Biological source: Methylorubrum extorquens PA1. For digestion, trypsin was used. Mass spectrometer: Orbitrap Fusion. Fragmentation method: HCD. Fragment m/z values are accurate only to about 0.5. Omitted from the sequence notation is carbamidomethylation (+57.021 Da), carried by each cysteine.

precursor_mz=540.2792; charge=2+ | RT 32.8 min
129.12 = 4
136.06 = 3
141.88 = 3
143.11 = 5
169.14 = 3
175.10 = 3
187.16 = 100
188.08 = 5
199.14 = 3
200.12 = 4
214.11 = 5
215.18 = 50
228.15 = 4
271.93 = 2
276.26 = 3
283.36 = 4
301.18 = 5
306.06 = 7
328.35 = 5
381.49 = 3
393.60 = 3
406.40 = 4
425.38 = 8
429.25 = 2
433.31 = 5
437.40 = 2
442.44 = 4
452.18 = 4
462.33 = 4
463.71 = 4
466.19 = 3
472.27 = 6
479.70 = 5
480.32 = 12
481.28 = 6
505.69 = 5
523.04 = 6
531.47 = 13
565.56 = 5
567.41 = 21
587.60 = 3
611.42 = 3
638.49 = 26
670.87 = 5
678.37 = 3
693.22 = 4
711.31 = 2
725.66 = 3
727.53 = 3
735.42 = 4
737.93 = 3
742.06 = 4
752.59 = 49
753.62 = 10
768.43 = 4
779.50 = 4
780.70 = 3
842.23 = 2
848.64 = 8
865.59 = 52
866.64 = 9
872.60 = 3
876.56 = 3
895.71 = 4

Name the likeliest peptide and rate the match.
TIINASSSMR
P(correct): 99%

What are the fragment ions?
| m/z | ion |
|---|---|
| 175.10 | y1 |
| 187.16 | a2 |
| 215.18 | b2 |
| 328.35 | b3 |
| 425.38 | b4-NH3 |
| 442.44 | b4 |
| 462.33 | y4-H2O |
| 480.32 | y4 |
| 531.47 | parent-H2O 2+ |
| 567.41 | y5 |
| 638.49 | y6 |
| 735.42 | y7-NH3 |
| 752.59 | y7 |
| 753.62 | y7 M+1 |
| 848.64 | y8-NH3 |
| 865.59 | y8 |
| 866.64 | y8 M+1 |

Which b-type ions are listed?
b2, b3 and b4.